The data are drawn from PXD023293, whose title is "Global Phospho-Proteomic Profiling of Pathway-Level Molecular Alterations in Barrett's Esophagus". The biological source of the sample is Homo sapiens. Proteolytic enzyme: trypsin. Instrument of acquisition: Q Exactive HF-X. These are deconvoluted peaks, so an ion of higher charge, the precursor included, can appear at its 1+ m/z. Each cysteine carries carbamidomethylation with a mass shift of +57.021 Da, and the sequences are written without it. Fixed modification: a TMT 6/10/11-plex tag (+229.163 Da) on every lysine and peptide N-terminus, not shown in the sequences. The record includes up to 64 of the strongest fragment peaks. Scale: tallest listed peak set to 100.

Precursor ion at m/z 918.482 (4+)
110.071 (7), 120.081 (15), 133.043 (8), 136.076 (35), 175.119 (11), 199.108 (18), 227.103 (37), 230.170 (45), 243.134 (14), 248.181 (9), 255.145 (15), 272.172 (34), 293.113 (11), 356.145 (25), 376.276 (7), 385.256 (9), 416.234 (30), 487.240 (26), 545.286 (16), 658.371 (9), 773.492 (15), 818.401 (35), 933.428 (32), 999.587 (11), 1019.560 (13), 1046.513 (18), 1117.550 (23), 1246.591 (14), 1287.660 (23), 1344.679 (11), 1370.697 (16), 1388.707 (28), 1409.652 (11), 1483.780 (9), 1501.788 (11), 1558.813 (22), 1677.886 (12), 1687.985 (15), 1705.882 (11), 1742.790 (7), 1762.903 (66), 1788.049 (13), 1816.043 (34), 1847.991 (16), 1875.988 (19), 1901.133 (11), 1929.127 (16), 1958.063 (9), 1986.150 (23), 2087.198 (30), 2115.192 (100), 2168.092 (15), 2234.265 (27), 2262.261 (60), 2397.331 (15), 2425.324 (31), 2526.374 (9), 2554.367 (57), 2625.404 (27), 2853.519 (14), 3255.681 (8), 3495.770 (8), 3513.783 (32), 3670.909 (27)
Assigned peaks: [(120.081, "Imm-F"), (133.043, "Imm-C(cam)"), (136.076, "Imm-Y"), (175.119, "y1+"), (199.108, "internal PE-CO"), (227.103, "internal PE"), (230.170, "intact tag"), (255.145, "y2-NH3+"), (272.172, "y2+"), (293.113, "internal YE"), (385.256, "y3+"), (416.234, "b2+"), (545.286, "y4+"), (658.371, "y5+"), (773.492, "b3+"), (818.401, "y6+"), (933.428, "y7+"), (999.587, "b5+"), (1046.513, "y8+"), (1117.550, "y9+"), (1246.591, "y10+"), (1409.652, "y11+"), (1687.985, "b9+"), (1742.790, "y14+"), (1788.049, "a10+"), (1816.043, "b10+"), (1901.133, "a11+"), (1929.127, "b11+"), (1986.150, "b12+"), (2087.198, "a13+"), (2115.192, "b13+"), (2234.265, "a14+"), (2262.261, "b14+"), (2397.331, "a15+"), (2425.324, "b15+"), (2526.374, "a16+"), (2554.367, "b16+"), (2625.404, "b17+"), (2853.519, "b19+"), (3255.681, "y23+"), (3670.909, "p+")]
ID: ADKPETTKEQLGEFYEALDCLCIPR
Est. probability: 99%
PTMs: only the fixed ones
Formula: C153[13C]12H263N36[15N]3O50S2
Calculated mass: 3669.8991 Da
Intensity explained: 70%
Organism: Homo sapiens
Observed mass: 3669.899 Da
Cleavage: one end was not made by the enzyme